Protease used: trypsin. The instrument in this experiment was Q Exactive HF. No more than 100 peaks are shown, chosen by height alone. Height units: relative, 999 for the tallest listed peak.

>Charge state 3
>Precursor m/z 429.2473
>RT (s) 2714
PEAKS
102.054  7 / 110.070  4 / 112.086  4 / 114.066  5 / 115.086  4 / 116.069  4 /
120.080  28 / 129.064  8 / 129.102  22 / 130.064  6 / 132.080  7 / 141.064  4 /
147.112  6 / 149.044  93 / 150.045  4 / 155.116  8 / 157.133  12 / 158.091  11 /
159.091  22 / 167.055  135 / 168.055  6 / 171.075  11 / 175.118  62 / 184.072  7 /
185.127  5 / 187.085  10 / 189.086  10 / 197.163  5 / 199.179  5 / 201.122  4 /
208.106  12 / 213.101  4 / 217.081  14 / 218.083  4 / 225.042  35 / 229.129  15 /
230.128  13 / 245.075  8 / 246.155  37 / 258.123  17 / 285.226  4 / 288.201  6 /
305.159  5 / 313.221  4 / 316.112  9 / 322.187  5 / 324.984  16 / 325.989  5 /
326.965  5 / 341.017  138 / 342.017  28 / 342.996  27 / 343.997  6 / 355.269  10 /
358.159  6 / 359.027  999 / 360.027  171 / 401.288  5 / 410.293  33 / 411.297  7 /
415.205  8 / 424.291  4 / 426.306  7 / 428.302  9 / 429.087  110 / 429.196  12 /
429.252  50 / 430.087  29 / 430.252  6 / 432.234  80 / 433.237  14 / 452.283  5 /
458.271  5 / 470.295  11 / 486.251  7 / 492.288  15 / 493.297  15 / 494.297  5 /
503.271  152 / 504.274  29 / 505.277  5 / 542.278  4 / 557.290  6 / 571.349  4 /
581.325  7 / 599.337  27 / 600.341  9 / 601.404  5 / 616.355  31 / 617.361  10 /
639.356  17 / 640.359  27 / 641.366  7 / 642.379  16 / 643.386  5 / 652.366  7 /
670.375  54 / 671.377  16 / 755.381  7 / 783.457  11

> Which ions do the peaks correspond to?
175.118 → y1
246.155 → y2
432.234 → y3
503.271 → y4
616.355 → y5
355.269 → b3
470.295 → b4
599.337 → b5
670.375 → b6
783.457 → b7
158.091 → y1-NH3
229.129 → y2-NH3
415.205 → y3-NH3
208.106 → y3-NH3++
452.283 → b4-H2O
581.325 → b5-H2O
652.366 → b6-H2O
642.379 → a6
316.112 → internal-DEA
358.159 → internal-IDE
429.196 → internal-IDEA
102.054 → imm. E
112.086 → imm. R-NH3
159.091 → imm. W
433.237 → y3 iso1
504.274 → y4 iso1
505.277 → y4 iso2
600.341 → b5 iso1
617.361 → y5 iso1
643.386 → a6 iso1
671.377 → b6 iso1

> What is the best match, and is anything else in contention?
* KLIDEAIAWAR - high, 99%

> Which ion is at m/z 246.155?
m/z 246.155 = y2; the last 2 residues (AR), charge 1+.